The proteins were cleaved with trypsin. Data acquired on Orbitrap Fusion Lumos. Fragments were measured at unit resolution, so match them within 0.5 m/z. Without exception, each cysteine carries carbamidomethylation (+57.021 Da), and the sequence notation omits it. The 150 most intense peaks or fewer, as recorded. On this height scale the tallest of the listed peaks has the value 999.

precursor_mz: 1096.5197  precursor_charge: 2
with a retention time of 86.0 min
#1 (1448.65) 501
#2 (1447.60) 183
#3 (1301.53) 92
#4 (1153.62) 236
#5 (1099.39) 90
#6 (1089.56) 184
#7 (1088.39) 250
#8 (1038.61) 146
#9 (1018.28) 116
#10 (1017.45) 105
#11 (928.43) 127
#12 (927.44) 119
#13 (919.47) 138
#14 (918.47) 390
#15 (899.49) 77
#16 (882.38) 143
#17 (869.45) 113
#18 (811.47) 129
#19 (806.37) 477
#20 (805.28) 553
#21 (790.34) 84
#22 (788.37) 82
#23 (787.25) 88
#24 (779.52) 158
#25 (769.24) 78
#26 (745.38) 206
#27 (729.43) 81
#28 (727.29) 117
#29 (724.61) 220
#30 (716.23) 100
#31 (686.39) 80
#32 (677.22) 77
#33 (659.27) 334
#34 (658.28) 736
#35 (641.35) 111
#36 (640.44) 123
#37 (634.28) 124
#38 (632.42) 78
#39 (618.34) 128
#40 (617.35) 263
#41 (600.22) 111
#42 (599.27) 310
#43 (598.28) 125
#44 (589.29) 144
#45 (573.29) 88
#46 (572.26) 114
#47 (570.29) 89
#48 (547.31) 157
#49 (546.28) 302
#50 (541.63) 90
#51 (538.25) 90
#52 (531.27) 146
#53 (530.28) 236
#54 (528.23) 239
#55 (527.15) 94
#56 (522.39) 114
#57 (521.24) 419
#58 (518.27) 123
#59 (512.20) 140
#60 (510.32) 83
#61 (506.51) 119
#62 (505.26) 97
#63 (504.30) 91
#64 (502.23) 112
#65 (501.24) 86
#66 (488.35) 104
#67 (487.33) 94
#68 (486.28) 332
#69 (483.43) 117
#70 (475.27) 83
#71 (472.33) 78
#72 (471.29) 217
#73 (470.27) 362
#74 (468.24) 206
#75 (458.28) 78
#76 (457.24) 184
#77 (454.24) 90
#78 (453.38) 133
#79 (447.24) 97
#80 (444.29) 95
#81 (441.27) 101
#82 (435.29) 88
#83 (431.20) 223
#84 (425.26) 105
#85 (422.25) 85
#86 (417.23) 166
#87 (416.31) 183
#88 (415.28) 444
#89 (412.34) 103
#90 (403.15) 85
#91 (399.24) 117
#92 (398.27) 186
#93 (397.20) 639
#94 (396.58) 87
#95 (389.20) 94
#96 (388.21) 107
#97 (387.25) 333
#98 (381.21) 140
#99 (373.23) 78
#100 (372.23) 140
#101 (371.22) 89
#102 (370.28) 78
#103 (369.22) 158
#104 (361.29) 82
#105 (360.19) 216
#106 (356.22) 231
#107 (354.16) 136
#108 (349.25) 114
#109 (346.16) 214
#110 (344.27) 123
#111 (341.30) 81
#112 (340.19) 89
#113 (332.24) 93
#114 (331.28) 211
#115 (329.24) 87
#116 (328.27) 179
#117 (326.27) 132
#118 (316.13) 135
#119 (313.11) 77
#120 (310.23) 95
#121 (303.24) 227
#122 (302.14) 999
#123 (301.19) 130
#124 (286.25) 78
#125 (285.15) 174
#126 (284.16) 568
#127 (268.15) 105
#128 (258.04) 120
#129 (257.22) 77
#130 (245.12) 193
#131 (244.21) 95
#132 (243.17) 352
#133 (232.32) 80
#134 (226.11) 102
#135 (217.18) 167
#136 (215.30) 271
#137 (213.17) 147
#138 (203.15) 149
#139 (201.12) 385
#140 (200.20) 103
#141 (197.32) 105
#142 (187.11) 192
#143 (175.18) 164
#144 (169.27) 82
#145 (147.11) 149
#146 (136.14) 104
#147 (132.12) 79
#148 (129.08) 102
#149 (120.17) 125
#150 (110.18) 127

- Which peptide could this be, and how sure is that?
  AETLMAQPFDAVIFHGDSDK 0.99

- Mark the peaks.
  302.14 -> b3, 658.28 -> y6, 397.20 -> b4-H2O, 284.16 -> b3-H2O, 805.28 -> y7, 415.28 -> b4, 521.24 -> y5, 918.47 -> y8, 201.12 -> b2, 659.27 -> y6 13C, 387.25 -> a4, 599.27 -> b6-H2O, 546.28 -> b5, 617.35 -> b6, 528.23 -> b5-H2O, 745.38 -> b7, 245.12 -> y2-NH3, 398.27 -> b4-H2O 13C, 1447.60 -> y13, 147.11 -> y1, 589.29 -> a6, 919.47 -> y8 13C, 618.34 -> b6 13C, 110.18 -> immonium H, 120.17 -> immonium F, 518.27 -> a5, 727.29 -> b7-H2O, 349.25 -> y3, 522.39 -> y5 13C, 600.22 -> b6-H2O 13C, 1017.45 -> y9, 129.08 -> y1-H2O